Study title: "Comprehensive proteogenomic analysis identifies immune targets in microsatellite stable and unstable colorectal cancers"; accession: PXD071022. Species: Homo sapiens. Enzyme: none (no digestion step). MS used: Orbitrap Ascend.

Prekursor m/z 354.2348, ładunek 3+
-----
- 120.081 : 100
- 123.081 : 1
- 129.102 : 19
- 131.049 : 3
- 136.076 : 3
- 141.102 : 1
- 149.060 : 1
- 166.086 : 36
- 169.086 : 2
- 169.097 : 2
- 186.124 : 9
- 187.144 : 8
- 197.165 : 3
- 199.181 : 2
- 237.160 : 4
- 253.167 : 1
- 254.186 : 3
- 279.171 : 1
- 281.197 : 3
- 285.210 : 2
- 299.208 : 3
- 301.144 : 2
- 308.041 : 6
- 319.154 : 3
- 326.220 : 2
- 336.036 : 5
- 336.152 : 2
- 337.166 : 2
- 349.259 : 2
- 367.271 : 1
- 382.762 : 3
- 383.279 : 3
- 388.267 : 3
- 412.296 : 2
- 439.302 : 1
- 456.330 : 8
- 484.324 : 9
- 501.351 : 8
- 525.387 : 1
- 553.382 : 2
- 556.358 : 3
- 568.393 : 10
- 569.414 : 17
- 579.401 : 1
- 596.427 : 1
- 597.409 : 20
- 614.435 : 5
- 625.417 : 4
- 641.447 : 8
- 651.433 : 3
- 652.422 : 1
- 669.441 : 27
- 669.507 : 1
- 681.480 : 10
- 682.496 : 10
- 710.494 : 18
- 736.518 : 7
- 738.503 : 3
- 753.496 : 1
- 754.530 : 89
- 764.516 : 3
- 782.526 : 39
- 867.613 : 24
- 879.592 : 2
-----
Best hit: GKLLRTILF (prob. 99%)
Mods: none
Precursor mass error: +2.0 ppm
Source protein: Endoplasmic reticulum transmembrane helix translocase (ATP13A1, Q9HD20)
Organism: Homo sapiens
Residues the ladder does not order: G1-K2
Assigned peaks: 120.081 [imm. F] | 141.102 [b3-H2O²⁺] | 166.086 [y1] | 169.097 [b2-NH3] | 186.124 [b2] | 279.171 [y2] | 281.197 [b3-H2O] | 299.208 [b3] | 326.220 [b6-H2O²⁺] | 382.762 [b7-H2O²⁺] | 383.279 [int(LLR)] | 412.296 [b4] | 439.302 [b8-H2O²⁺] | 484.324 [int(LLRT)] | 568.393 [b5] | 641.447 [a6] | 651.433 [b6-H2O] | 669.441 [b6] | 754.530 [a7] | 764.516 [b7-H2O] | 782.526 [b7]